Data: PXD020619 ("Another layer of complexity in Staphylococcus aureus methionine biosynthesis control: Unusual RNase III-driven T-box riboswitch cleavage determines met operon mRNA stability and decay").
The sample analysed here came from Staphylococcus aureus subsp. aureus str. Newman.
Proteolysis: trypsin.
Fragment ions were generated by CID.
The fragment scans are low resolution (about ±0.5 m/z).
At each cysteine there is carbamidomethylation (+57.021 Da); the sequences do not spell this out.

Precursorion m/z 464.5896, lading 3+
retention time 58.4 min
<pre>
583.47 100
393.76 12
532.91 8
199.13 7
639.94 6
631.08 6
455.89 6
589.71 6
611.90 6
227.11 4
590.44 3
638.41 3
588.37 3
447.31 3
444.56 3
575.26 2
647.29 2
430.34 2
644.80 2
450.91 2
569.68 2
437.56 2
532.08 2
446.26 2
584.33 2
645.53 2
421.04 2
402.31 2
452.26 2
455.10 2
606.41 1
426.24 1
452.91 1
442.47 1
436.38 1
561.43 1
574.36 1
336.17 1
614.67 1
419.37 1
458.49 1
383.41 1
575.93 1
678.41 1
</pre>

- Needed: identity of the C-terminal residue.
  Lysine [K].

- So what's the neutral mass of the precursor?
  1390.747 Da, i.e. (m/z − 1.00728) × 3.

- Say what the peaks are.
  199.13: a2, 227.11: b2, 393.76: y7 2+, 532.91: y9 2+, 583.47: y10 2+, 588.37: b5-H2O, 639.94: y11 2+

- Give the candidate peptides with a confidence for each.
  LITYDGRPELSK, 99%

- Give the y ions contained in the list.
  y7, y9, y10 and y11.